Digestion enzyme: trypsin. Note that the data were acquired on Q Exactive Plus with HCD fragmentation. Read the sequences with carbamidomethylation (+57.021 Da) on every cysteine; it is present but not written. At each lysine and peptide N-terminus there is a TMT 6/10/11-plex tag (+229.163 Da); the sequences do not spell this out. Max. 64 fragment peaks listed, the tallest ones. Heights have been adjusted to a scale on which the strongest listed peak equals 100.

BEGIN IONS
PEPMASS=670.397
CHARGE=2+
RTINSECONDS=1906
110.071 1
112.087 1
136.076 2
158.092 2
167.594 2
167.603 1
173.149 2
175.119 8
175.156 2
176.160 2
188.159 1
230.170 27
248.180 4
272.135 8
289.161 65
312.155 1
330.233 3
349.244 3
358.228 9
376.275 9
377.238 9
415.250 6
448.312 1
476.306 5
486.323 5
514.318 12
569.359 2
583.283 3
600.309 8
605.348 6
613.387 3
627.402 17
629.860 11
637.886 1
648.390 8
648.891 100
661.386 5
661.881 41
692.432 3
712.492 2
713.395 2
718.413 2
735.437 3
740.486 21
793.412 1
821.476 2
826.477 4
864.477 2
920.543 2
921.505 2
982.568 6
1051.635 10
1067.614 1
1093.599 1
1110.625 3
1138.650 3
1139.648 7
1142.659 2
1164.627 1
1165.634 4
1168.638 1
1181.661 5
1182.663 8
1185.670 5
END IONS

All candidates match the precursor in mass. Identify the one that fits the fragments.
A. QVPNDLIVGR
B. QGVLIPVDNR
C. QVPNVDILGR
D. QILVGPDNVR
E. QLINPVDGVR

The answer is B, QGVLIPVDNR. Counting the matched b and y ions gives 3 for A, 12 for B, 3 for C, 5 for D and 3 for E.

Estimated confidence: very strong
Explained peaks:
imm R-NH3: 112.09
y1-NH3: 158.09
y1: 175.12
tag ion: 230.17
y2-NH3: 272.14
y2: 289.16
internal-PVD: 312.16
a1: 330.23
b1: 358.23
b2: 415.25
a3: 486.32
b3: 514.32
y5-NH3: 583.28
y5: 600.31
b4: 627.40
precursor-H2O++: 661.39
precursor-NH3++: 661.88
a5: 712.49
y6: 713.40
b5: 740.49
y7: 826.48
y9: 982.57
b8: 1051.64